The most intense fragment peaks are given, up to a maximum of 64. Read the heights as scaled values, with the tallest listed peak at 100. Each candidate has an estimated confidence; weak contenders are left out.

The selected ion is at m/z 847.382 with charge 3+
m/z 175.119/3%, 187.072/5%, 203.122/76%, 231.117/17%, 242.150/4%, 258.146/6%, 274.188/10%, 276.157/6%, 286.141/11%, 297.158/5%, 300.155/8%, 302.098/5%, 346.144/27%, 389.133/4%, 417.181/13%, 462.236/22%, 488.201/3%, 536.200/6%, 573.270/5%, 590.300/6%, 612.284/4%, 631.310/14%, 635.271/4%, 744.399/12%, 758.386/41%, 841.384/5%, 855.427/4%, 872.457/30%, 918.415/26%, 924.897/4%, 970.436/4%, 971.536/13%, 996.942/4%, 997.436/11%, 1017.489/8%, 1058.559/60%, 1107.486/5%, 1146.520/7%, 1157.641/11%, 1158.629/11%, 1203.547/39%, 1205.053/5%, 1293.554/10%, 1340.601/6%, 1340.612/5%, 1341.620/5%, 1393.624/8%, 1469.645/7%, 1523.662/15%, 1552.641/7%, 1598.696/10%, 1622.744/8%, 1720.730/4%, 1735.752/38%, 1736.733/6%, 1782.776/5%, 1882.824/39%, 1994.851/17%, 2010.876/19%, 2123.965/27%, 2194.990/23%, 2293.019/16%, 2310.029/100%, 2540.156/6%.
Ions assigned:
187.07: int DA
203.12: a2
231.12: b2
242.15: int LQ
258.15: y2-H2O
276.16: y2
286.14: int VDA
297.16: int PAQ
300.16: int DAL
346.14: b3
417.18: b4
462.24: y3
573.27: y4-NH3
590.30: y4
758.39: y6
841.38: prec-H2O+++
918.42: y7
996.94: y16-H2O++
997.44: y16-NH3++
1017.49: y8
1146.52: y9
1203.55: y10
1205.05: y20++
1340.60: y11
1469.65: y12
1523.66: b13
1598.70: y13
1622.74: b14
1735.75: y14
1782.78: b15
1882.82: y15
2010.88: y16
2123.97: y17
2194.99: y18
2293.02: y19-NH3
2310.03: y19
Hits:
  MVDALQFHEEHGEVC(+57.02)PAQWEK [99%]
Modified residues: carbamidomethylation on C15 | Molecular formula: C111H162N30O35S2 | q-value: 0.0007

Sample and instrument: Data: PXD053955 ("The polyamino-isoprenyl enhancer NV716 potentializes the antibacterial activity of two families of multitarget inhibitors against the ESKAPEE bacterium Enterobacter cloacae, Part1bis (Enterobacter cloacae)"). Species: Enterobacter cloacae. The sample: strain: ATCC 23355; material: cell lysate; extract: streptavidin enrichment of click-labelled proteins. Protein digestion was performed with trypsin. Tandem mass spectra were obtained on Q Exactive Plus. Note that fragments of known charge are reported as if singly charged.